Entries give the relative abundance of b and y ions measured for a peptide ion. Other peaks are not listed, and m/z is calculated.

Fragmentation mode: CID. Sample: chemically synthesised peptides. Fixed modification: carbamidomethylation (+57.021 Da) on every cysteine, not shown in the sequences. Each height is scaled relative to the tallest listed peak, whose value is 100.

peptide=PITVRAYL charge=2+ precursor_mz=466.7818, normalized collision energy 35
211.144 Th, 21 (b2+)
284.184 Th, 1 (b5++)
295.165 Th, 2 (y2+)
312.192 Th, 5 (b3+)
319.703 Th, 3 (b6++)
401.235 Th, 39 (b7++)
411.260 Th, 1 (b4+)
522.303 Th, 5 (y4+)
567.361 Th, 3 (b5+)
621.372 Th, 10 (y5+)
638.398 Th, 4 (b6+)
722.420 Th, 100 (y6+)
801.462 Th, 9 (b7+)
835.504 Th, 7 (y7+)

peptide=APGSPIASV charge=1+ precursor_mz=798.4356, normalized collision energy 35
276.155 Th, 2 (y3+)
313.151 Th, 6 (b4+)
410.203 Th, 3 (b5+)
486.292 Th, 100 (y5+)
523.287 Th, 57 (b6+)
573.324 Th, 8 (y6+)
594.325 Th, 76 (b7+)
630.346 Th, 6 (y7+)
681.357 Th, 40 (b8+)
727.398 Th, 26 (y8+)

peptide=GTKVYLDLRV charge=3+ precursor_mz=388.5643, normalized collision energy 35
159.076 Th, 6 (b2+)
251.653 Th, 19 (y4++)
274.187 Th, 12 (y2+)
275.155 Th, 15 (b5++)
287.171 Th, 2 (b3+)
308.195 Th, 27 (y5++)
331.697 Th, 58 (b6++)
502.298 Th, 100 (y4+)
503.308 Th, 88 (y8++)
523.803 Th, 6 (b9++)
549.303 Th, 29 (b5+)
553.832 Th, 6 (y9++)
615.382 Th, 8 (y5+)
662.387 Th, 8 (b6+)

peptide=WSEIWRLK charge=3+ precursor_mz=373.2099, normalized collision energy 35
130.602 Th, 10 (y2++)
147.113 Th, 2 (y1+)
208.653 Th, 1 (y3++)
260.197 Th, 2 (y2+)
274.119 Th, 2 (b2+)
301.692 Th, 4 (y4++)
358.234 Th, 88 (y5++)
416.298 Th, 2 (y3+)
422.756 Th, 21 (y6++)
429.716 Th, 1 (b6++)
466.272 Th, 100 (y7++)
486.259 Th, 17 (b7++)
602.377 Th, 2 (y4+)

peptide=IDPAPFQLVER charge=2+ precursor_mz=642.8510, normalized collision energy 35
397.208 Th, 4 (b4+)
444.751 Th, 4 (y7++)
528.795 Th, 100 (y9++)
586.309 Th, 4 (y10++)
888.494 Th, 17 (y7+)
1056.584 Th, 5 (y9+)

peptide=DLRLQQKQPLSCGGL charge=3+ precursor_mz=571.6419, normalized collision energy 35
189.123 Th, 2 (y2+)
229.118 Th, 2 (b2+)
246.145 Th, 3 (y3+)
313.685 Th, 1 (b5++)
377.714 Th, 2 (b6++)
385.219 Th, 4 (b3+)
406.175 Th, 10 (y4+)
441.761 Th, 12 (b7++)
480.253 Th, 6 (y9++)
493.208 Th, 21 (y5+)
498.303 Th, 7 (b4+)
505.791 Th, 48 (b8++)
544.282 Th, 10 (y10++)
554.317 Th, 19 (b9++)
606.292 Th, 2 (y6+)
610.859 Th, 57 (b10++)
626.362 Th, 6 (b5+)
654.375 Th, 27 (b11++)
664.853 Th, 2 (y12++)
703.344 Th, 17 (y7+)
734.390 Th, 36 (b12++)
742.904 Th, 9 (y13++)
754.421 Th, 10 (b6+)
762.901 Th, 27 (b13++)
791.412 Th, 100 (b14++)
799.446 Th, 2 (y14++)
831.403 Th, 8 (y8+)
882.516 Th, 7 (b7+)
1010.574 Th, 2 (b8+)

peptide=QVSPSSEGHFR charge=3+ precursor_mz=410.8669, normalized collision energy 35
258.638 Th, 14 (y4++)
366.675 Th, 14 (y6++)
459.246 Th, 79 (y3+)
502.233 Th, 100 (y9++)

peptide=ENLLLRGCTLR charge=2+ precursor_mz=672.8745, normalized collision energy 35
244.093 Th, 9 (b2+)
288.203 Th, 5 (y2+)
303.655 Th, 2 (y5++)
357.177 Th, 15 (b3+)
381.706 Th, 2 (y6++)
389.251 Th, 4 (y3+)
438.248 Th, 4 (y7++)
470.261 Th, 5 (b4+)
478.753 Th, 4 (b8++)
494.790 Th, 78 (y8++)
549.281 Th, 4 (y4+)
551.332 Th, 9 (y9++)
583.345 Th, 4 (b5+)
606.303 Th, 60 (y5+)
608.353 Th, 100 (y10++)
739.446 Th, 18 (b6+)
762.404 Th, 2 (y6+)
796.468 Th, 4 (b7+)
875.488 Th, 2 (y7+)
956.498 Th, 5 (b8+)
1057.546 Th, 11 (b9+)
1170.630 Th, 42 (b10+)

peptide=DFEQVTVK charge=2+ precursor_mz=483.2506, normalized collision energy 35
147.113 Th, 7 (y1+)
246.181 Th, 9 (y2+)
263.103 Th, 36 (b2+)
347.229 Th, 27 (y3+)
352.203 Th, 4 (y6++)
392.145 Th, 15 (b3+)
425.737 Th, 7 (y7++)
446.297 Th, 41 (y4+)
520.204 Th, 5 (b4+)
574.356 Th, 36 (y5+)
619.272 Th, 16 (b5+)
703.398 Th, 100 (y6+)
720.320 Th, 8 (b6+)
819.388 Th, 7 (b7+)

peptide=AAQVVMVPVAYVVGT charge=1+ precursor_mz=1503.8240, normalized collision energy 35
538.287 Th, 2 (y5+)
600.317 Th, 9 (b6+)
699.386 Th, 30 (b7+)
708.393 Th, 1 (y7+)
796.439 Th, 1 (b8+)
805.445 Th, 67 (y8+)
895.507 Th, 7 (b9+)
904.514 Th, 12 (y9+)
966.544 Th, 14 (b10+)
1035.554 Th, 5 (y10+)
1129.607 Th, 45 (b11+)
1228.676 Th, 100 (b12+)
1327.744 Th, 98 (b13+)
1361.750 Th, 2 (y13+)
1384.766 Th, 47 (b14+)